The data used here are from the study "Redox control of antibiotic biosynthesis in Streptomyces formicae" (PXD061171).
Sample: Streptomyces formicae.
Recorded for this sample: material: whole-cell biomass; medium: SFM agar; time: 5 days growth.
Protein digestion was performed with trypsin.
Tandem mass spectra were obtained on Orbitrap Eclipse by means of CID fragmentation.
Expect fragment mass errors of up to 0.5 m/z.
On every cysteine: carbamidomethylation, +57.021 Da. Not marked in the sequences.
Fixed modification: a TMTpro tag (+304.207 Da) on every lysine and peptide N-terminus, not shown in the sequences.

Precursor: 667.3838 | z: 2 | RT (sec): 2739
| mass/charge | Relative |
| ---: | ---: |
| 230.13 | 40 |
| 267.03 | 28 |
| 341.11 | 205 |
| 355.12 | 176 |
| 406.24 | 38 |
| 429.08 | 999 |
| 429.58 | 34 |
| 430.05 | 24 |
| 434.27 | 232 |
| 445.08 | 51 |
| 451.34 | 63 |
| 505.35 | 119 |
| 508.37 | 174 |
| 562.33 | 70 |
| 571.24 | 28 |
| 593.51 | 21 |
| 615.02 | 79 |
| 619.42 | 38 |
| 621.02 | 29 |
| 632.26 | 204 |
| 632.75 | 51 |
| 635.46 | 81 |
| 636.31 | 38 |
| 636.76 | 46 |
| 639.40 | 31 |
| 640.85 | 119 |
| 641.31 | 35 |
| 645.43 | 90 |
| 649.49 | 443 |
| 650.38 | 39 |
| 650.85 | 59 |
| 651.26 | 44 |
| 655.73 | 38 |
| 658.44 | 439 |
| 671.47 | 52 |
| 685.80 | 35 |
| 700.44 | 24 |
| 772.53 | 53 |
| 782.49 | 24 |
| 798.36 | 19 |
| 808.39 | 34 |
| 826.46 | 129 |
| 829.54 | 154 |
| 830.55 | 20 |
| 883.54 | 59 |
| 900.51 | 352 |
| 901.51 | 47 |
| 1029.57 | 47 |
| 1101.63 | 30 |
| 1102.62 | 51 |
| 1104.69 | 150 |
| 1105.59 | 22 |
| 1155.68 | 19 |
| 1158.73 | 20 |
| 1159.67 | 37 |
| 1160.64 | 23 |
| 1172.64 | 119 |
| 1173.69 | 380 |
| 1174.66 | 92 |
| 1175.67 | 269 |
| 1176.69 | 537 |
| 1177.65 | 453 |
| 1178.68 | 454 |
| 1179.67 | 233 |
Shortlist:
1. EAGTYGK (confidence 0.99)
Chemical formula: C47[13C]14H98N10[15N]4O18 | Precursor mass error: -0.3 ppm | Intensity explained: 26% | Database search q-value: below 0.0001 | Protein match: Serine--tRNA ligase (serS, A0ABY3X2E1) | Position in protein: 263-269 | Taxon: Streptomyces formicae | Neutral mass: 1332.753 Da
Peaks accounted for: y1 = 451.34, y2 = 508.37, y3 = 671.47, y4 = 772.53, y5 = 829.54, y6 = 900.51, b1 = 434.27, b2 = 505.35, b3 = 562.33, b5 = 826.46, b4-18 = 645.43, b5-18 = 808.39, a1 = 406.24, a4 = 635.46, prec-18(2+) = 658.44, y5 13C = 830.55, y6 13C = 901.51